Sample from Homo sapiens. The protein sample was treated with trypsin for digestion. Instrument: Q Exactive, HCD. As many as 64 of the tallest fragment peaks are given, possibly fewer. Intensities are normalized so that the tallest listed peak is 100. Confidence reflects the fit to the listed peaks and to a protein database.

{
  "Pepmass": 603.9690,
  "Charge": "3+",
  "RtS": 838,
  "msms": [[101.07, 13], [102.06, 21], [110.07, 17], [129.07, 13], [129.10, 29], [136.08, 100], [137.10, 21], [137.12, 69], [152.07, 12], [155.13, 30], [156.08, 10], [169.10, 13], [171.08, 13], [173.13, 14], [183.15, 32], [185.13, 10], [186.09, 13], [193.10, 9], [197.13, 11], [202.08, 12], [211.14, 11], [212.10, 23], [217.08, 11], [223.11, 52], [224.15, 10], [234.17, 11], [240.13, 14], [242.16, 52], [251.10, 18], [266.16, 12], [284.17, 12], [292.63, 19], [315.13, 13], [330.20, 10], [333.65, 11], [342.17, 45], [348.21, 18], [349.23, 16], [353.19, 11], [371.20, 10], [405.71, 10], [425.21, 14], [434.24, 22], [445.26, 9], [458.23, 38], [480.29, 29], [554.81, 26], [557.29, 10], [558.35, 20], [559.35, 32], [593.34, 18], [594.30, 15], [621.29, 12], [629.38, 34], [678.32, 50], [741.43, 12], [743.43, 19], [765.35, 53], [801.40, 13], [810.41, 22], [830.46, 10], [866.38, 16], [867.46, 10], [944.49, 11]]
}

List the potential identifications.
K[Label:13C(6)15N(2)]PNPLANSNTSGYSESK[Label:13C(6)15N(2)] - very high

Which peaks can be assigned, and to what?
ion	m/z
imm. E	102.06
imm. Y	136.08
y1-18	137.12
y1	155.13
y2-18	224.15
b2	234.17
y2	242.16
b3-18	330.20
b3	348.21
y3-18	353.19
y3	371.20
b4	445.26
y4	458.23
b5	558.35
y5	621.29
b6	629.38
y6	678.32
b7	743.43
y7	765.35
b8	830.46
b9	944.49